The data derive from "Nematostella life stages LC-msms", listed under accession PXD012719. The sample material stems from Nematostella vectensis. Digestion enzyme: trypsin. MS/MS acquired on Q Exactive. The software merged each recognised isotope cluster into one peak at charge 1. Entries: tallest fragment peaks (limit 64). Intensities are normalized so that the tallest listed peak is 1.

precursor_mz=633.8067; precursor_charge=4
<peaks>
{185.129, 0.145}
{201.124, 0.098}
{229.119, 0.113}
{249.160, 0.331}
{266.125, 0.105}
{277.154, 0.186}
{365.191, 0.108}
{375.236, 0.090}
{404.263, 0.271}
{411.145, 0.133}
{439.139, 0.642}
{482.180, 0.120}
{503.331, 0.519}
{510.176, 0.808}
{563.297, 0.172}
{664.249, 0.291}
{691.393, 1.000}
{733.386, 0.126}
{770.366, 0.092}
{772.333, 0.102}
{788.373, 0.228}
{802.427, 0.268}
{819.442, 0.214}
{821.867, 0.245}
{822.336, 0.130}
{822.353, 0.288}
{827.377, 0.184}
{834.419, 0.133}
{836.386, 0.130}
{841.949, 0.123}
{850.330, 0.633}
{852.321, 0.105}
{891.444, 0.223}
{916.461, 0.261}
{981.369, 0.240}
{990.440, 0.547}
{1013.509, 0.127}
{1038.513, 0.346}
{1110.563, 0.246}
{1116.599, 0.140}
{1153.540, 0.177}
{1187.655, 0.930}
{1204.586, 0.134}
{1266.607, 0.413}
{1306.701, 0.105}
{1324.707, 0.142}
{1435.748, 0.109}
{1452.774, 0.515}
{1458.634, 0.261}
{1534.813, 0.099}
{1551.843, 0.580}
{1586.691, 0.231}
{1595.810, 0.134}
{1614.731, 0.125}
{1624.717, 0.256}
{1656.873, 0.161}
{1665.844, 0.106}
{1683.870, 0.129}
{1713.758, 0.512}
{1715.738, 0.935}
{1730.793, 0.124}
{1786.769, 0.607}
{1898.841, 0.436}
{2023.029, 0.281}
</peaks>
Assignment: C[Pyro-carbamidomethyl]GTHAPGWMVGAHPTVAQGMVTRK
Reliability: moderate, 70%
Peak labels:
<peaks>
{185.129, 0.145} <unknown>
{201.124, 0.098} <internal-TV>
{229.119, 0.113} <unknown>
{249.160, 0.331} <unknown>
{266.125, 0.105} <internal-GAH>
{277.154, 0.186} <unknown>
{365.191, 0.108} <internal-VGAH>
{375.236, 0.090} <unknown>
{404.263, 0.271} <y3>
{411.145, 0.133} <a4>
{439.139, 0.642} <b4>
{482.180, 0.120} <b9-H2O²⁺>
{503.331, 0.519} <y4>
{510.176, 0.808} <b5>
{563.297, 0.172} <unknown>
{664.249, 0.291} <b7>
{691.393, 1.000} <y6>
{733.386, 0.126} <unknown>
{770.366, 0.092} <unknown>
{772.333, 0.102} <b15²⁺>
{788.373, 0.228} <unknown>
{802.427, 0.268} <y7-NH3>
{819.442, 0.214} <y7>
{821.867, 0.245} <b16²⁺>
{822.336, 0.130} <a8>
{822.353, 0.288} <unknown>
{827.377, 0.184} <unknown>
{834.419, 0.133} <unknown>
{836.386, 0.130} <unknown>
{841.949, 0.123} <y16²⁺>
{850.330, 0.633} <b8>
{852.321, 0.105} <unknown>
{891.444, 0.223} <unknown>
{916.461, 0.261} <unknown>
{981.369, 0.240} <b9>
{990.440, 0.547} <unknown>
{1013.509, 0.127} <unknown>
{1038.513, 0.346} <unknown>
{1110.563, 0.246} <unknown>
{1116.599, 0.140} <unknown>
{1153.540, 0.177} <unknown>
{1187.655, 0.930} <y11>
{1204.586, 0.134} <unknown>
{1266.607, 0.413} <p²⁺>
{1306.701, 0.105} <y12-H2O>
{1324.707, 0.142} <y12>
{1435.748, 0.109} <y14-NH3>
{1452.774, 0.515} <y14>
{1458.634, 0.261} <unknown>
{1534.813, 0.099} <y15-NH3>
{1551.843, 0.580} <y15>
{1586.691, 0.231} <unknown>
{1595.810, 0.134} <unknown>
{1614.731, 0.125} <unknown>
{1624.717, 0.256} <b16-H2O>
{1656.873, 0.161} <unknown>
{1665.844, 0.106} <y16-NH3>
{1683.870, 0.129} <unknown>
{1713.758, 0.512} <b17>
{1715.738, 0.935} <unknown>
{1730.793, 0.124} <unknown>
{1786.769, 0.607} <unknown>
{1898.841, 0.436} <b19>
{2023.029, 0.281} <y19>
</peaks>